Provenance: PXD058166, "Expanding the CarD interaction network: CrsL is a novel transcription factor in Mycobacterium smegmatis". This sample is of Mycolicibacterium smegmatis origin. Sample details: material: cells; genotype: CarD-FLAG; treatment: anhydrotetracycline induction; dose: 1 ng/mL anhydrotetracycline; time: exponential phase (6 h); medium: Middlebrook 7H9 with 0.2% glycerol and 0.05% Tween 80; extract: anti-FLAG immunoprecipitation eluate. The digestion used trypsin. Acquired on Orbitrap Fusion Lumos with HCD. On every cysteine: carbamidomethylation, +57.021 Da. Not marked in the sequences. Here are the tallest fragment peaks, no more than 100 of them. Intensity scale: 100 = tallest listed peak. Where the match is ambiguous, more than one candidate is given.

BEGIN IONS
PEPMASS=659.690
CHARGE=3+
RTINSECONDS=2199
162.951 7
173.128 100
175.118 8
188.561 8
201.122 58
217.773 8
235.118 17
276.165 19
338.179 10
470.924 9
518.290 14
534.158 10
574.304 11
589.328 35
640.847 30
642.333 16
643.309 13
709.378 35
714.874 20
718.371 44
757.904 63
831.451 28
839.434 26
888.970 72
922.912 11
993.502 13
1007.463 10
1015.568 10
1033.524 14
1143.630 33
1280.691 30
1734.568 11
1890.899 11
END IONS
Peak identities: a2 = 173.128, y1 = 175.118, b2 = 201.122, PH internal = 235.118, y2 = 276.165, y4 = 518.290, y5 = 589.328, y12(2+) = 640.847, y13(2+) = 709.378, y6 = 718.371, y14(2+) = 757.904, y7 = 831.451, y15(2+) = 839.434, y16(2+) = 888.970, y9 = 1015.568, b10 = 1033.524, y11 = 1143.630, y12 = 1280.691
Best match: TVVYPHHGAALIEAIETR (confidence 99%)
Theoretical neutral mass: 1976.0480 Da
Matched intensity: 79%
Bond coverage: 14 of 17
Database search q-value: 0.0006
Precursor neutral mass: 1976.048 Da
Specificity: one end was not made by the enzyme
Order not fixed by the main ion series: T1-V2, G8-A9, I15-E16